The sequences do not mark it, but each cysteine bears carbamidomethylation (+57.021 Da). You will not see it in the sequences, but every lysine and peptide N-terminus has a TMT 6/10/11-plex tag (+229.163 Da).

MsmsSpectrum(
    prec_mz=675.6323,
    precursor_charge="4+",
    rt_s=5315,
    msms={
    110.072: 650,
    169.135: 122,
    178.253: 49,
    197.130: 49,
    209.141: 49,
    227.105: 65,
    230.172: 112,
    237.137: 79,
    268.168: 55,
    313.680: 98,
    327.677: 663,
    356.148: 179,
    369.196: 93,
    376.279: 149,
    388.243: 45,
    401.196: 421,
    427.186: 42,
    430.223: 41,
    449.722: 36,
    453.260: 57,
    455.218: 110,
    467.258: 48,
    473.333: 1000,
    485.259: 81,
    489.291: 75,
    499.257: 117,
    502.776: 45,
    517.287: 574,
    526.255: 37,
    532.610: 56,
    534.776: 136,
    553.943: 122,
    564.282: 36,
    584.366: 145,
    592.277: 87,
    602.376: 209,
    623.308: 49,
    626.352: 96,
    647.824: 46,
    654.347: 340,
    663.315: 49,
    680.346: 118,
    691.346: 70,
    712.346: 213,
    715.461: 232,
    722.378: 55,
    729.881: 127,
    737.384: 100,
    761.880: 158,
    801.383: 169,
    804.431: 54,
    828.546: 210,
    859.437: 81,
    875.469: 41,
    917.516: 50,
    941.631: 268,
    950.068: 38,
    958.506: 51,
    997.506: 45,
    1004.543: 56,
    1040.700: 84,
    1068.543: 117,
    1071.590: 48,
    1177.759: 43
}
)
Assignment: GTEHM(+15.99)PVAPEEVHVLLIEPK 99%
Theoretical neutral mass: 2698.4770 Da
Error: +8.6 ppm
Cleavages seen: 17 of 19
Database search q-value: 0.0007
Protein: Cupin 2 conserved barrel domain protein (Dhaf_4683, B8FXS9)
Position in protein: 85-104
Taxon: Desulfitobacterium hafniense
Precursor neutral mass: 2698.500 Da
Assigned peaks: 110.07 imm(H) | 169.14 internal-PV-CO | 197.13 internal-PV | 209.14 internal-VH-CO | 227.11 internal-PE | 230.17 whole tag | 237.14 internal-VH | 268.17 internal-PVA | 327.68 b4++ | 356.15 internal-PEE | 376.28 y1+ | 388.24 b2+ | 401.20 b5++ | 427.19 internal-APEE | 449.72 b6++ | 455.22 internal-PEEV | 473.33 y2+ | 489.29 a3+ | 499.26 b7++ | 517.29 b3+ | 534.78 b8++ | 553.94 b13+++ | 584.37 y3-H2O+ | 592.28 internal-PEEVH | 602.38 y3+ | 623.31 internal-PVAPEE | 626.35 a4+ | 647.82 b10++ | 654.35 b4+ | 691.35 internal-PEEVHV | 712.35 b11++ | 715.46 y4+ | 737.38 b5-CH4SO+ | 761.88 b12++ | 801.38 b5+ | 828.55 y5+ | 941.63 y6+ | 950.07 y15++ | 997.51 b7+ | 1004.54 b8-CH4SO+ | 1040.70 y7+ | 1068.54 b8+ | 1177.76 y8+

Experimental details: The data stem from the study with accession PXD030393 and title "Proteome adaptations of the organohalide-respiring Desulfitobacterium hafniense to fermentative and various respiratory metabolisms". Taxon: Desulfitobacterium hafniense DCB-2. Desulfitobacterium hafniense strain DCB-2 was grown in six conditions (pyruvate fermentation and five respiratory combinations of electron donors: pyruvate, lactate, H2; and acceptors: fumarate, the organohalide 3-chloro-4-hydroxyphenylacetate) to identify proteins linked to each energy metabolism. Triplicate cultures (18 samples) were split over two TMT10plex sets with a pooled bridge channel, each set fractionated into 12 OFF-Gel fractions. Sample details: strain: DCB-2; material: cells; extract: OFF-Gel peptide fraction; fraction: 03. Cleaved with trypsin. Setup: Orbitrap Fusion Lumos, HCD.